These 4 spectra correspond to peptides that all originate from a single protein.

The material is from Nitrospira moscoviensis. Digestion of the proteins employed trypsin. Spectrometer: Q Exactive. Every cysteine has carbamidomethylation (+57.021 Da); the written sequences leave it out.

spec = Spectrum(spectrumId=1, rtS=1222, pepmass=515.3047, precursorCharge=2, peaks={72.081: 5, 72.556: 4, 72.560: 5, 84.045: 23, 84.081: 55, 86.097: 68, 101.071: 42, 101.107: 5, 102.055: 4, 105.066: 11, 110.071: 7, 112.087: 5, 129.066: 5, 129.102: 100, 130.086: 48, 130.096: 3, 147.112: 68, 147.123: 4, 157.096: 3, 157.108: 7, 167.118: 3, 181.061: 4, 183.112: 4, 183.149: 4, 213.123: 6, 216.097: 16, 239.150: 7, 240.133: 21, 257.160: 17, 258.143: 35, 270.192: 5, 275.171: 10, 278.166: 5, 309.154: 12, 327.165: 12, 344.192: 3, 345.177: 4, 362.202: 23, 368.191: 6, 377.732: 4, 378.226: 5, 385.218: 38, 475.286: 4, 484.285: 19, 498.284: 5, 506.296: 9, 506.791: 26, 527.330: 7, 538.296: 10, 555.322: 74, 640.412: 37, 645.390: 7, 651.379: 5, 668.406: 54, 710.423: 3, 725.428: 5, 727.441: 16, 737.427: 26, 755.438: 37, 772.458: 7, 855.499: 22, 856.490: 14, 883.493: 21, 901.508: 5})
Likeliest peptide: RLDVALSQK
How sure: 99%
Peak annotations: y1 147.112, y2 275.171, y3 362.202, y4 475.286, y6 645.390, b2 270.192, b3 385.218, b4 484.285, b5 555.322, b5++ 278.166, b6 668.406, b7 755.438, b7++ 378.226, b8 883.493, y1-H2O 129.102, y1-NH3 130.086, y2-H2O 257.160, y2-NH3 258.143, y3-H2O 344.192, y3-NH3 345.177, b3-NH3 368.191, b5-NH3 538.296, b6-NH3 651.379, b7-H2O 737.427, a5 527.330, a6 640.412, a7 727.441, a8 855.499, prec-H2O++ 506.296, prec-NH3++ 506.791, int(SQ) 216.097, Imm-V 72.081, Imm-Q-NH3 84.045, Imm-K-NH3 84.081, Imm-L/I 86.097, Imm-Q 101.071, Imm-K 101.107, Imm-R-NH3 112.087

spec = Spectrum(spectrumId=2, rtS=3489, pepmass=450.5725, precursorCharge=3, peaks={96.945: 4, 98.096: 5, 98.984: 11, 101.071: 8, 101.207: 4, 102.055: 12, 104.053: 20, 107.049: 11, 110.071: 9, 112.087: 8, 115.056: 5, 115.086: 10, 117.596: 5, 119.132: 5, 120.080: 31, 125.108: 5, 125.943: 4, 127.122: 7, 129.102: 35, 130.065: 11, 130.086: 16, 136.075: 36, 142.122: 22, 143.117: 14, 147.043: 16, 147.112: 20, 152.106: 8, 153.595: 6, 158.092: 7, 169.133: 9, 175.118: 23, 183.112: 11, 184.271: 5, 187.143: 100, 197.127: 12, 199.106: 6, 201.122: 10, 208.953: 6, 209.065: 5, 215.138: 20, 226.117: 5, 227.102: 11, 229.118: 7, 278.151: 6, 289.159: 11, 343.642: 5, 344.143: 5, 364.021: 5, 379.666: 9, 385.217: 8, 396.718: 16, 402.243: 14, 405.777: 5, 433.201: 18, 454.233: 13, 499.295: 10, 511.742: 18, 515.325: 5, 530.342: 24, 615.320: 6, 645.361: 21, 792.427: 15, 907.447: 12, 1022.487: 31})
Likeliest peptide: LTIDDFDKINR
How sure: 99%
Peak annotations: y1 175.118, y2 289.159, y3 402.243, y4 530.342, y5 645.361, y6 792.427, y6++ 396.718, y7 907.447, y7++ 454.233, y8 1022.487, y8++ 511.742, b2 215.138, y1-NH3 158.092, y3-NH3 385.217, b2-H2O 197.127, a2 187.143, int(ID-CO) 201.122, int(ID) 229.118, int(IDD) 344.143, Imm-R-NH3 112.087, Imm-F 120.080

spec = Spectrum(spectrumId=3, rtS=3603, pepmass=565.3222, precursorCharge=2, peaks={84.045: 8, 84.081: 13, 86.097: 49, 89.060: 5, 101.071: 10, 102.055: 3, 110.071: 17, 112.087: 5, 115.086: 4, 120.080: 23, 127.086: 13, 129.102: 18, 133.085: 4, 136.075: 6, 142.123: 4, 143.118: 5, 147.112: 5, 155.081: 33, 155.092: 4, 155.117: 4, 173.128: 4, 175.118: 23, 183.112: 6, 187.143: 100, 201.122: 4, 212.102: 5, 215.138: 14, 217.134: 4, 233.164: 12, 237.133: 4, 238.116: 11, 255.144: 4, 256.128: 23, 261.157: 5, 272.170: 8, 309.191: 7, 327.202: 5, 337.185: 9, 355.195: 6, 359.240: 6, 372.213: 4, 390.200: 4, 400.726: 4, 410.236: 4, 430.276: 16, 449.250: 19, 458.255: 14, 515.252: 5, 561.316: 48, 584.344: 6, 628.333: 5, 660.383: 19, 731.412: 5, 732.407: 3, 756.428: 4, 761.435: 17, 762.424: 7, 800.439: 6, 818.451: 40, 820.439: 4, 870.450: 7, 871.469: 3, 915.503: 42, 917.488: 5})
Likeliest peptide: TIPGTVMALAR
How sure: 99%
Peak annotations: y1 175.118, y3 359.240, y4 430.276, y5 561.316, y6 660.383, y7 761.435, y8 818.451, y9 915.503, y9++ 458.255, b2 215.138, y7-H2O++ 372.213, y8-H2O 800.439, y8-H2O++ 400.726, y9-H2O++ 449.250, a2 187.143, int(PG-CO) 127.086, int(PG) 155.081, int(TV-CO) 173.128, int(TV-H2O) 183.112, int(TV) 201.122, int(PGT-H2O) 238.116, int(PGT) 256.128, int(PGTV) 355.195, Imm-L/I 86.097, Imm-R-NH3 112.087

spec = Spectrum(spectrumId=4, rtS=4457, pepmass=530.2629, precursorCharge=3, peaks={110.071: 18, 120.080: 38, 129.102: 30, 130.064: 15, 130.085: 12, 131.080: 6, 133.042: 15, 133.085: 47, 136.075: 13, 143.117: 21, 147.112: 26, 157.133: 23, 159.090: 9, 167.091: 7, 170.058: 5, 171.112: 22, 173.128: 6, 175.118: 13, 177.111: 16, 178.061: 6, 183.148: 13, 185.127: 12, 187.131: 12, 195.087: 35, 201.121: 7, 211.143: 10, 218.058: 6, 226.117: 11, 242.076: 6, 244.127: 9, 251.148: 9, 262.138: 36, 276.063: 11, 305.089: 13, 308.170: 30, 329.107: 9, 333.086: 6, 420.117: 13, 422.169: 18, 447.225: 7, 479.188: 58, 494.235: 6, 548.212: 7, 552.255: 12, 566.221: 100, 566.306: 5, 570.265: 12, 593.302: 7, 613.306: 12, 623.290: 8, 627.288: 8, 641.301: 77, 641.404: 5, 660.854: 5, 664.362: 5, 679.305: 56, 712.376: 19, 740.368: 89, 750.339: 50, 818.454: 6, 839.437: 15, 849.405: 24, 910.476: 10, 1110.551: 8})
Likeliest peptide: GHLFDAVVALSGCDK
How sure: 99%
Peak annotations: y1 147.112, y2 262.138, y3 422.169, y4 479.188, y5 566.221, y6 679.305, y7 750.339, y8 849.405, b2 195.087, b3 308.170, b5 570.265, b6 641.301, b7 740.368, b8 839.437, b9 910.476, y1-H2O 129.102, y1-NH3 130.085, y2-H2O 244.127, y5-H2O 548.212, b5-H2O 552.255, b6-H2O 623.290, a2 167.091, a6 613.306, a7 712.376, int(AV-CO) 143.117, int(AL-CO) 157.133, int(AV) 171.112, int(LS-CO) 173.128, int(AL) 185.127, int(LS) 201.121, int(GC) 218.058, int(HL) 251.148, int(CD) 276.063, int(SGC) 305.089, int(GCD) 333.086, int(SGCD) 420.117, int(LFDA) 447.225, Imm-H 110.071, Imm-F 120.080, Imm-C(cam) 133.042

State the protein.
Dihydroxy-acid dehydratase (ilvD, A0A0K2GGT9).

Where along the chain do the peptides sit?
GHLFDAVVALSGCDK (113-127), TIPGTVMALAR (128-138), LTIDDFDKINR (291-301), RLDVALSQK (511-519).

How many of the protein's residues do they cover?
46 of the 557 residues, or 8%.